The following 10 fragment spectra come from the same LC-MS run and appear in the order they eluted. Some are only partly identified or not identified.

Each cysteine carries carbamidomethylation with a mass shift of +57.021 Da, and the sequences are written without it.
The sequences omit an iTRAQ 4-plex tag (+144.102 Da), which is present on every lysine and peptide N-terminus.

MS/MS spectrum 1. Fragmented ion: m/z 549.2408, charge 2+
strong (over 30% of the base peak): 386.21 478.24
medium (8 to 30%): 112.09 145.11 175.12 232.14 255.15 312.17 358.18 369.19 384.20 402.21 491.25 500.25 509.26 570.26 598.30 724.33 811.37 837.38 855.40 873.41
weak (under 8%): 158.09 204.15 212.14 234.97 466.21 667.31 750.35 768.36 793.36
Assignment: STS[Phospho]PDGGPR
Estimated probability: 0.99
Alternatives: none found
Chemical formula: C38[13C]3H69N13[15N]O19P; Bonds covered: 4 of 8; Source protein: GRB10-interacting GYF protein 1 (Gigyf1, Q99MR1)
Peaks accounted for:
112.09,imm(R-NH3)
145.11,whole tag
158.09,y1-NH3
175.12,y1
204.15,a1
232.14,b1
255.15,y2-NH3
312.17,y3-NH3
369.19,y4-NH3
386.21,y4
402.21,b3-H3PO4
500.25,precursor-H3PO4^2
598.30,y6
667.31,y7-H3PO4
768.36,y8-H3PO4

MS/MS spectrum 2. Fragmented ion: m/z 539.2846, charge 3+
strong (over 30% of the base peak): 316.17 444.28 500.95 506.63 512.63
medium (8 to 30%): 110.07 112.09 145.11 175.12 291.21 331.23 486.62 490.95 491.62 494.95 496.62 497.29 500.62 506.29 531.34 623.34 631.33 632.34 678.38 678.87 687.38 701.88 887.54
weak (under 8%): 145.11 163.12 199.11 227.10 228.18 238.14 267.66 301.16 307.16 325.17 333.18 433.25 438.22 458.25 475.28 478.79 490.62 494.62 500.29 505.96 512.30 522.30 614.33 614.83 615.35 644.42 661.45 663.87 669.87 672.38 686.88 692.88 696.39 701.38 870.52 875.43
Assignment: SSRSS[Phospho]PELTRK
Estimated probability: 0.98
Alternatives: none found
Chemical formula: C58[13C]6H115N20[15N]2O24P; Bonds covered: 4 of 10; Source protein: Serine/arginine repetitive matrix protein 2 (Srrm2, Q8BTI8)
Peaks accounted for:
112.09,imm(R-NH3)
145.11,whole tag
238.14,b3^2
291.21,y1
301.16,b2-H2O
316.17,b5-H3PO4^2
331.23,y4^2
444.28,y6^2
458.25,b3-NH3
475.28,b3
478.79,y7-H3PO4^2
500.29,internal ELTR
506.63,precursor-H3PO4^3
522.30,y8-H3PO4^2
531.34,y3-NH3
614.33,b10-H3PO4^2
631.33,b5-H3PO4
644.42,y4-NH3
661.45,y4
870.52,y6-NH3
887.54,y6

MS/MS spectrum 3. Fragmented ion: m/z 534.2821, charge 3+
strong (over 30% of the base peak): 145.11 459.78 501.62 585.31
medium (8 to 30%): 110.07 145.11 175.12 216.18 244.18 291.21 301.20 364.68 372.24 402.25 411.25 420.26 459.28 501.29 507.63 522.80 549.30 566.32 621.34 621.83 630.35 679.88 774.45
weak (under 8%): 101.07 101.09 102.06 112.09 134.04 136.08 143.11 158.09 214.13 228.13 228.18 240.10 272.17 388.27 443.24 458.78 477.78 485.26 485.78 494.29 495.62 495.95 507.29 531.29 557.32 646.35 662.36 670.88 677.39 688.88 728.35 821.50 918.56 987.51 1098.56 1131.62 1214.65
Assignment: VQSGS[Phospho]PKEEK
Estimated probability: 0.99
Alternatives: none found
Chemical formula: C57[13C]9H114N16[15N]3O24P; Bonds covered: 7 of 9; Source protein: Cytoplasmic dynein 2 intermediate chain 1 (Dync2i1, Q8C761)
Peaks accounted for:
101.07,imm(Q)
102.06,imm(E)
145.11,whole tag
216.18,a1
244.18,b1
291.21,y1
372.24,b2
402.25,y2-H2O
411.25,y4^2
420.26,y2
459.78,y5^2
477.78,b7-H3PO4^2
494.29,y6-H3PO4^2
501.62,precursor-H3PO4^3
522.80,y7-H3PO4^2
531.29,y3-H2O
549.30,y3
566.32,y8-H3PO4^2
585.31,b5-H3PO4
630.35,y9-H3PO4^2
821.50,y4
918.56,y5
1131.62,y8-H3PO4

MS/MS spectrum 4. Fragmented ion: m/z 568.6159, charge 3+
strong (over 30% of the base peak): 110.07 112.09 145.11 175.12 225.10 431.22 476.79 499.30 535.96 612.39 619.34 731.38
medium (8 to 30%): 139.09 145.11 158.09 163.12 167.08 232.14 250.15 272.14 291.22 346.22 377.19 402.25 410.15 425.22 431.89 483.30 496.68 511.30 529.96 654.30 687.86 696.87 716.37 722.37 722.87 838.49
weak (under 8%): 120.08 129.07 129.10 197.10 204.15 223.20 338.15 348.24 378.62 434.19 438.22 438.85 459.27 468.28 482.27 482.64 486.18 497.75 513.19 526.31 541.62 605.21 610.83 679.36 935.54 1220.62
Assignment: SHSES[Phospho]PSRLPINR
Estimated probability: 0.75
Alternatives: SHS[Phospho]ESPSRLPINR (prob. 0.20)
Positional isomers that this scan does not fully resolve.
Source protein: Adenomatous polyposis coli protein (Apc, Q61315)
Peaks accounted for (top candidate):
110.07,imm(H)
112.09,imm(R-NH3)
145.11,whole tag
158.09,y1-NH3
175.12,y1
197.10,internal HS-CO
204.15,a1
225.10,internal HS
232.14,b1
250.15,y4^2
272.14,y2-NH3
402.25,y3
438.22,b3-H2O
468.28,y8-NH3^2
476.79,y8^2
482.27,y4-NH3
497.75,b8-H3PO4^2
499.30,y4
511.30,y9-H3PO4^2
535.96,precursor-H3PO4^3
612.39,y5
619.34,y11-H3PO4^2
654.30,b5-H3PO4
687.86,y12-H3PO4^2
716.37,b12-H3PO4^2
838.49,y7-NH3
935.54,y8-NH3

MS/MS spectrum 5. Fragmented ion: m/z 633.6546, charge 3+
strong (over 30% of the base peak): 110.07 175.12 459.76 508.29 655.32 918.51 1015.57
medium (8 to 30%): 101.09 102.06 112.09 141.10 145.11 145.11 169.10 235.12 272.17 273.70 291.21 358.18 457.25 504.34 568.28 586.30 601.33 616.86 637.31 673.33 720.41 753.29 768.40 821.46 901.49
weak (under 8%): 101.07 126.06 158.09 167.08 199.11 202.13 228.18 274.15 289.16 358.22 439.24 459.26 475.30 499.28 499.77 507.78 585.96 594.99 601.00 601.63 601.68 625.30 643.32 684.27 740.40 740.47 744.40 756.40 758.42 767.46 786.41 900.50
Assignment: GSS[Phospho]VESLPPTSEGKR
Estimated probability: 0.95
Alternatives: none found
Chemical formula: C71[13C]6H132N21[15N]2O30P; Bonds covered: 9 of 14; Source protein: Mitogen-activated protein kinase kinase kinase 7 (Map3k7, Q62073)
Peaks accounted for:
102.06,imm(E)
112.09,imm(R-NH3)
145.11,whole tag
158.09,y1-NH3
175.12,y1
199.11,internal PT
202.13,b1
289.16,b2
358.18,b3-H3PO4
457.25,b4-H3PO4
459.76,y7^2
499.28,y8-H2O^2
499.77,y8-NH3^2
504.34,y3
508.29,y8^2
586.30,b5-H3PO4
601.00,precursor-H3PO4^3
601.33,precursor-H3PO4^3 isotope
673.33,b6-H3PO4
684.27,b5
720.41,y5
744.40,internal PTSEGK
753.29,b6-H2O
786.41,b7-H3PO4
821.46,y6
900.50,y7-H2O
901.49,y7-NH3
918.51,y7
1015.57,y8

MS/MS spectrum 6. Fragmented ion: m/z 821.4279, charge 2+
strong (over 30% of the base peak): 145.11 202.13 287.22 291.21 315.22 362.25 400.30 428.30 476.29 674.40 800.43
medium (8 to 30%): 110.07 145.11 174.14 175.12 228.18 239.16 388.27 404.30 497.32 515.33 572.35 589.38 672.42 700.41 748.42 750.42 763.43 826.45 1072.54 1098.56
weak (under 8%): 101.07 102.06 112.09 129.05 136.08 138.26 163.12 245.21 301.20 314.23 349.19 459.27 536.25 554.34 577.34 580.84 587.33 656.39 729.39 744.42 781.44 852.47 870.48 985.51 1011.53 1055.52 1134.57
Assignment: GLLSGQTS[Phospho]PTNAK
Estimated probability: 0.85
Alternatives: GLLSGQT[Phospho]SPTNAK (prob. 0.15)
Positional isomers that this scan does not fully resolve.
Chemical formula: C61[13C]6H117N18[15N]2O25P; Bonds covered: 11 of 12; Source protein: BLOC-1-related complex subunit 5 (Borcs5, Q9D920)
Peaks accounted for (top candidate):
101.07,imm(Q)
145.11,whole tag
174.14,a1
202.13,b1
287.22,a2
291.21,y1
315.22,b2
362.25,y2
400.30,a3
428.30,b3
459.27,y3-NH3
476.29,y3
497.32,b4-H2O
515.33,b4
554.34,b5-H2O
572.35,b5
577.34,y4
656.39,y5-H2O
672.42,a6
674.40,y5
700.41,b6
870.48,b8-H3PO4

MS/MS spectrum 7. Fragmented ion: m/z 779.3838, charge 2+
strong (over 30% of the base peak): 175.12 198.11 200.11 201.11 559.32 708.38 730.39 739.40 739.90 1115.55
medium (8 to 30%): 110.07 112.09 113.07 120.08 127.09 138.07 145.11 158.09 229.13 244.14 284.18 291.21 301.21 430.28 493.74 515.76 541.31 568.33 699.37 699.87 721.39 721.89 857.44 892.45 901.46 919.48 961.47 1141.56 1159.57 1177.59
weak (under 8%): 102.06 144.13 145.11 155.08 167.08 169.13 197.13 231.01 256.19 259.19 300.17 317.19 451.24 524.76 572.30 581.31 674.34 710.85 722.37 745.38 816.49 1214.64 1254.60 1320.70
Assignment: RPTS[Phospho]FADELAAR
Estimated probability: 0.95
Alternatives: none found
Chemical formula: C61[13C]3H105N19[15N]O23P; Bonds covered: 8 of 11; Source protein: WASH complex subunit 2 (Washc2, Q6PGL7)
Peaks accounted for:
102.06,imm(E)
112.09,imm(R-NH3)
120.08,imm(F)
145.11,whole tag
158.09,y1-NH3
175.12,y1
229.13,y2-NH3
300.17,y3-NH3
301.21,b1
317.19,y3
430.28,y4
451.24,b7-H3PO4^2
515.76,b8-H3PO4^2
541.31,y5-H2O
559.32,y5
568.33,b4-H3PO4
572.30,b9-H3PO4^2
674.34,y6
730.39,precursor-H3PO4^2
745.38,y7
892.45,y8
901.46,b7-H3PO4
961.47,y9-H3PO4
1159.57,y11-H3PO4
1214.64,b10-H3PO4

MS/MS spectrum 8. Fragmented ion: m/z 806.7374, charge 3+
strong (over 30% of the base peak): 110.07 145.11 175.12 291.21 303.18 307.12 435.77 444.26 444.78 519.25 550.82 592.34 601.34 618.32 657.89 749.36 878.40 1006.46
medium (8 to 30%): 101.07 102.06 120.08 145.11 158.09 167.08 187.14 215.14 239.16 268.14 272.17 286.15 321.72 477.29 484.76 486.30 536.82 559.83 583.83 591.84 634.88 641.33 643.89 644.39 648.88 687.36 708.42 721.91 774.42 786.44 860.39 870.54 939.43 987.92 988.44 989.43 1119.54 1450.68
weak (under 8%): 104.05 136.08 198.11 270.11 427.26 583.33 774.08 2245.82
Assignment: RKS[Phospho]LDTETLQEMVSEQR
Estimated probability: 0.99
Alternatives: none found
Chemical formula: C91[13C]6H169N28[15N]2O37PS; Bonds covered: 9 of 16; Source protein: E3 ubiquitin-protein ligase LRSAM1 (Lrsam1, Q80ZI6)
Peaks accounted for:
101.07,imm(Q)
102.06,imm(E)
104.05,imm(M)
145.11,whole tag
158.09,y1-NH3
175.12,y1
187.14,internal TL-CO
215.14,internal TL
286.15,y2-NH3
303.18,y2
321.72,b3-H3PO4^2
435.77,b5-H3PO4^2
484.76,b5^2
486.30,b6-H3PO4^2
519.25,y4
550.82,b7-H3PO4^2
601.34,b8-H3PO4^2
618.32,y5
641.33,b8-H2O^2
657.89,b9-H3PO4^2
721.91,b10-H3PO4^2
749.36,y6
774.08,precursor-H3PO4^3
786.44,b11-H3PO4^2
860.39,y7-H2O
870.54,b5-H3PO4
878.40,y7
988.44,y8-H2O
989.43,y8-NH3
1006.46,y8
1119.54,y9
1450.68,y12

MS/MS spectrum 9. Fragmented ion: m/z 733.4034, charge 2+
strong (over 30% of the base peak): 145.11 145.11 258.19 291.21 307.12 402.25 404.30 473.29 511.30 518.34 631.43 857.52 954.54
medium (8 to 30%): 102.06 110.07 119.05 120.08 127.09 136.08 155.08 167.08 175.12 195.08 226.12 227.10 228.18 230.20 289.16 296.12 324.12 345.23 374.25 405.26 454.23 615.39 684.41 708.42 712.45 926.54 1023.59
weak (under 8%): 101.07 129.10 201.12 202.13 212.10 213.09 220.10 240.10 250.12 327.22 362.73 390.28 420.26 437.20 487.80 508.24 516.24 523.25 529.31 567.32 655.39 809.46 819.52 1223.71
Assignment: ISPS[Phospho]PELNLK
Estimated probability: 0.99
Alternatives: none found
Chemical formula: C57[13C]6H109N14[15N]2O21P; Bonds covered: 7 of 9
Peaks accounted for:
102.06,imm(E)
145.11,whole tag
230.20,a1
258.19,b1
291.21,y1
327.22,b2-H2O
345.23,b2
404.30,y2
420.26,y6-H2O^2
454.23,internal PELN
511.30,b4-H3PO4
518.34,y3
567.32,internal PELNL
631.43,y4
684.41,precursor-H3PO4^2
857.52,y6
926.54,y7-H3PO4
1023.59,y8-H3PO4

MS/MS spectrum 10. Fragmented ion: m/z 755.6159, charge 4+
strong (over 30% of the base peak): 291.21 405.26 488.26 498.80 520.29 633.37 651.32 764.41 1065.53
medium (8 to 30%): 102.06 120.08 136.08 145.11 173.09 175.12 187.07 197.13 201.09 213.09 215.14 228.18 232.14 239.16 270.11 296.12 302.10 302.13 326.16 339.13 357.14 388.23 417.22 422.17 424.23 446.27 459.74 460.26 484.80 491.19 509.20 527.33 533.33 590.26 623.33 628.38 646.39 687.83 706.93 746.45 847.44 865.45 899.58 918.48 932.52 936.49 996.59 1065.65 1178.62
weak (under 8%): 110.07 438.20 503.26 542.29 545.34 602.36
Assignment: TGNAYLTAELST[Phospho]PDGSVADGEILDNK
Estimated probability: 0.55
Alternatives: TGNAYLTAELSTPDGS[Phospho]VADGEILDNK (prob. 0.25); TGNAYLTAELS[Phospho]TPDGSVADGEILDNK (prob. 0.15)
Positional isomers that this scan does not fully resolve.
Peaks accounted for (top candidate):
102.06,imm(E)
136.08,imm(Y)
145.11,whole tag
173.09,internal TA
187.07,internal AD
197.13,internal LT-H2O
201.09,internal AE
213.09,internal PD
215.14,internal LT
270.11,internal PDG
291.21,y1
302.10,internal DGE
302.13,internal TAE
357.14,internal PDGS
388.23,y2-NH3
405.26,y2
417.22,b3
460.26,a4
488.26,b4
503.26,y3-NH3
520.29,y3
623.33,a5
633.37,y4
651.32,b5
746.45,y5
764.41,b6
847.44,b7-H2O
865.45,b7
918.48,b8-H2O
932.52,y7
936.49,b8
1065.53,b9
1178.62,b10

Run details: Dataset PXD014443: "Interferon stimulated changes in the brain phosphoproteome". The sample was obtained from Mus musculus. The study asks how type I interferon (IFN-α) changes protein phosphorylation in the brain. Primary mouse microglia and astrocytes were treated with IFN-α for 0, 5, 15 and 30 min, and cerebella of transgenic GIFN39 mice with brain-targeted IFN-α production were compared with wild-type mice. Conditions were multiplexed with isobaric labels, and peptides were split into phospho-enriched and non-phosphorylated populations with HILIC fractionation. Recorded for this sample: material: primary astrocytes; extract: singly phosphorylated peptides; fraction: 2. The protease here was trypsin. Source instrument: Q Exactive.